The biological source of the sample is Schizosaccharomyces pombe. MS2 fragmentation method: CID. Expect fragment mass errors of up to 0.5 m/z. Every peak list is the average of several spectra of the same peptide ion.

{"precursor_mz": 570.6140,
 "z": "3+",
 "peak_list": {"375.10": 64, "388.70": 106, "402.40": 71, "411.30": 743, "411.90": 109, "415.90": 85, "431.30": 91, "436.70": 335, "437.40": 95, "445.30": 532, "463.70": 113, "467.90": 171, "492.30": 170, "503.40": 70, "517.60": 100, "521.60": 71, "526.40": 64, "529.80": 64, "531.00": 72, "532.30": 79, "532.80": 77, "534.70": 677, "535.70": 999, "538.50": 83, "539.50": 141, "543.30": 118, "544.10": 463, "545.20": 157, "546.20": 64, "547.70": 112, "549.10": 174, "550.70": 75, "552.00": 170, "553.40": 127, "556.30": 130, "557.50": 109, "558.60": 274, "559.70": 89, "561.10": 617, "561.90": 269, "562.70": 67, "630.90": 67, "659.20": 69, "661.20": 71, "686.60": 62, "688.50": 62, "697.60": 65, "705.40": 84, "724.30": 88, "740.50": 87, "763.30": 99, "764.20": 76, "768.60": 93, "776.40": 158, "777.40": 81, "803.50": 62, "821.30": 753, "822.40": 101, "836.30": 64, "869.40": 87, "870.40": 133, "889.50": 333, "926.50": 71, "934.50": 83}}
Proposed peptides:
#1 DPHQNIALPDSM[+15.9949]LSR (99%)
Modifications: oxidation on M12; Intensity explained: 31%; Bond coverage: 5 of 14; Protein match: DNA replication licensing factor mcm3 (mcm3, P30666); Residues: 475-489; Taxon: Schizosaccharomyces pombe; Residues the ladder does not order: D1-I6, D10-S14
Explained peaks: y6 724.30; y7 821.30; y7++ 411.30; y8 934.50; y8++ 467.90; y9++ 503.40; b6 705.40; b7 776.40; b7++ 388.70; b8 889.50; b8++ 445.30; b14++ 768.60; b7 iso1 777.40; y7 iso1 822.40